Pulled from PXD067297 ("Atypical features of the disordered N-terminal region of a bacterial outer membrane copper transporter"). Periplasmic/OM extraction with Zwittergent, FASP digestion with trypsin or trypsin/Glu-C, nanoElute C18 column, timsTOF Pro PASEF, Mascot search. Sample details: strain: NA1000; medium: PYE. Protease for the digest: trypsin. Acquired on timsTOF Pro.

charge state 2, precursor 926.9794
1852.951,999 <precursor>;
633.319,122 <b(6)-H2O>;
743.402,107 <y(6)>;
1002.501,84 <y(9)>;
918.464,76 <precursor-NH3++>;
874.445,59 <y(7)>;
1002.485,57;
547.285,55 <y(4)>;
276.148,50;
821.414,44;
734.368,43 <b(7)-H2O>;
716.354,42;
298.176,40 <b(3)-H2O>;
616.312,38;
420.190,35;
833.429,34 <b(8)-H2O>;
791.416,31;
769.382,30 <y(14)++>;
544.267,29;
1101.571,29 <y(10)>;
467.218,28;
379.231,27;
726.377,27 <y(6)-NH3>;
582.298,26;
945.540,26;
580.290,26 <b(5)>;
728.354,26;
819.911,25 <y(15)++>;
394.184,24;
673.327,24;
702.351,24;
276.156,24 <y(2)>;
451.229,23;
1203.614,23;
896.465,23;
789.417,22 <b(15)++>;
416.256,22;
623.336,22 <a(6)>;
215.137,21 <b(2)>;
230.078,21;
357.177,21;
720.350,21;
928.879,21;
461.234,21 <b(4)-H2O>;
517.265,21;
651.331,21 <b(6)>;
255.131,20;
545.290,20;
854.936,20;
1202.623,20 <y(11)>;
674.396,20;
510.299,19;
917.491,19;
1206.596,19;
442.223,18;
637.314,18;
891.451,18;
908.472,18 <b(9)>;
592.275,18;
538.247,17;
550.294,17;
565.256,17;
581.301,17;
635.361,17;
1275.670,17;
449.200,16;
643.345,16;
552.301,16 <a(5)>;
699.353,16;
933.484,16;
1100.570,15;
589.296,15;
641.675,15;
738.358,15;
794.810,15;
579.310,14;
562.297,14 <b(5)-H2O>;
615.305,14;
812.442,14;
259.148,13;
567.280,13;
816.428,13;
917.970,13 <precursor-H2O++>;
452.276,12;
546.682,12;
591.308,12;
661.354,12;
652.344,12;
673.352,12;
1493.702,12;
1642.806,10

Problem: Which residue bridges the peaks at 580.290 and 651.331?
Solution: Gap 71.041: alanine (A), residue mass 71.037.

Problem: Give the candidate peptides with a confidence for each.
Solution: TLTYTATVGAMPVRDEK (confident)

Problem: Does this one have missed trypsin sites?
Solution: The enzyme failed to cut after R14, giving a count of 1.

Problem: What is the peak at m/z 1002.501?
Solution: The signal at m/z 1002.501 is annotated y(9): the last 9 residues (GAMPVRDEK), charge 1+.